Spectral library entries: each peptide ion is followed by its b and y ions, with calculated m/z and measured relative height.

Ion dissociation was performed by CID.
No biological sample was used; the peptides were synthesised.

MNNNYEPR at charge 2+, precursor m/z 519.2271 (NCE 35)
175.119 14 y1
246.091 17 b2
272.172 100 y2
282.642 1 y4^2+
339.664 1 y5^2+
360.134 7 b3
396.685 16 y6^2+
401.214 53 y3
453.707 29 y7^2+
474.177 22 b4
564.278 40 y4
637.240 16 b5
678.321 28 y5
766.282 26 b6
792.363 67 y6
863.335 4 b7
906.406 19 y7

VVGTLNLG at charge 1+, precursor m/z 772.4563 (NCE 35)
303.166 2 y3
357.213 2 b4
416.250 4 y4
470.297 15 b5
517.298 2 y5
574.320 15 y6
584.340 21 b6
673.388 2 y7
697.424 100 b7

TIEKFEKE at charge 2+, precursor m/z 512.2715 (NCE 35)
148.060 2 y1
215.139 23 b2
276.155 10 y2
340.684 2 y5^2+
344.182 6 b3
374.697 1 b6^2+
405.198 20 y3
438.745 8 b7^2+
461.748 16 y7^2+
472.277 6 b4
552.266 17 y4
619.345 6 b5
680.361 28 y5
748.388 22 b6
809.404 100 y6
876.483 14 b7
922.488 2 y7